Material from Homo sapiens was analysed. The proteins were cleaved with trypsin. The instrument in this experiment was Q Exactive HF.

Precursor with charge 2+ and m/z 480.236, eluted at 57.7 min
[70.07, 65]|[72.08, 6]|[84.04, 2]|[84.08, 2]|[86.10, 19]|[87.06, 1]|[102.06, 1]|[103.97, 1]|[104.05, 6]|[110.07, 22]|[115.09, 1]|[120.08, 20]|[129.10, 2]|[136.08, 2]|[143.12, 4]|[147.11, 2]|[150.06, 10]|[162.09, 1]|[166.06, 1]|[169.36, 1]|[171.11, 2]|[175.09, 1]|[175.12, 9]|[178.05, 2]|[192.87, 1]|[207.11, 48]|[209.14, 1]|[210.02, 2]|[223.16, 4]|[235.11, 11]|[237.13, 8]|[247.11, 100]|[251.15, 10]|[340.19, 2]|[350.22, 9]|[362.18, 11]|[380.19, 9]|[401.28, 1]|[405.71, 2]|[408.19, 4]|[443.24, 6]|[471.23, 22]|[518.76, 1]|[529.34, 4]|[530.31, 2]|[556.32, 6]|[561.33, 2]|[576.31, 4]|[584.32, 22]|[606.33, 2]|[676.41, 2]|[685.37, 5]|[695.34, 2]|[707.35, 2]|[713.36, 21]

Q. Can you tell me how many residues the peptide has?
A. 8 residues.

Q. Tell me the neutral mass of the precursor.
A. With 1.00728 as the proton mass, (m/z − 1.00728) × 2 = 958.457 Da.

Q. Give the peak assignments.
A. 150.06 is y1+ +M, 247.11 is y2+ +P, 235.11 is b2+ +SF, 471.23 is b4+ +VH, 584.32 is b5+ +L, 713.36 is b6+ +E, 405.71 is b7++ +P, 707.35 is y6-H2O+, 695.34 is b6-H2O+, 207.11 is a2+, 443.24 is a4+, 556.32 is a5+, 685.37 is a6+, 209.14 is internal-VH-CO, 223.16 is internal-HL-CO, 237.13 is internal-VH, 251.15 is internal-HL, 340.19 is internal-LEP, 350.22 is internal-VHL, 362.18 is internal-HLE-H2O, 380.19 is internal-HLE, 70.07 is imm. P, 72.08 is imm. V, 84.04 is imm. E-H2O, 86.10 is imm. L/I, 102.06 is imm. E, 104.05 is imm. M, 110.07 is imm. H, 120.08 is imm. F

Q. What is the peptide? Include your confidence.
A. SFVHLEPM 0.95

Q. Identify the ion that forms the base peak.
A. That's y2+ at m/z 247.11, in other words the last 2 residues (PM), charge 1+.

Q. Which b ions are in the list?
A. b2, b4, b5, b6 and b7.

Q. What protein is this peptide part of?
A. Alpha-2-macroglobulin (A2M, P01023), residues 457 to 464.

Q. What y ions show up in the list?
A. y1 and y2.